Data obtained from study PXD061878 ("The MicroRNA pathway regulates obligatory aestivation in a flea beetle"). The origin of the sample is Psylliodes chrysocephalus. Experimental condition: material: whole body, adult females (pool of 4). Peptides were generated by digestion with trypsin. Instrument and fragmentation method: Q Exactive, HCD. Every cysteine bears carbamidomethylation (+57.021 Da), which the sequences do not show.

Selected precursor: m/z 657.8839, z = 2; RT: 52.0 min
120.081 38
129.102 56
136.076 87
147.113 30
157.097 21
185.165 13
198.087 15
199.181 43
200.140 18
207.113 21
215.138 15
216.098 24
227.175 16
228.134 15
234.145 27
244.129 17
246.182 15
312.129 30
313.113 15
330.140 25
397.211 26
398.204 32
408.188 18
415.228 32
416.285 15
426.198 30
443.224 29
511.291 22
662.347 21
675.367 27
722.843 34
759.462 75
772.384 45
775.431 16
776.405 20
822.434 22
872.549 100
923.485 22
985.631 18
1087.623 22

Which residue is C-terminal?
Residue: lysine (K).

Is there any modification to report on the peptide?
None to report.

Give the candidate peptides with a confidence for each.
GGTNIITLEAVVK, 99%

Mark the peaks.
872.549  y8
759.462  y7
129.102  y1-H2O
415.228  a5
426.198  b5-NH3
312.129  b4-H2O
147.113  y1
443.224  b5
330.140  b4
216.098  b3
985.631  y9
313.113  b4-NH3
198.087  b3-H2O
246.182  y2
416.285  y4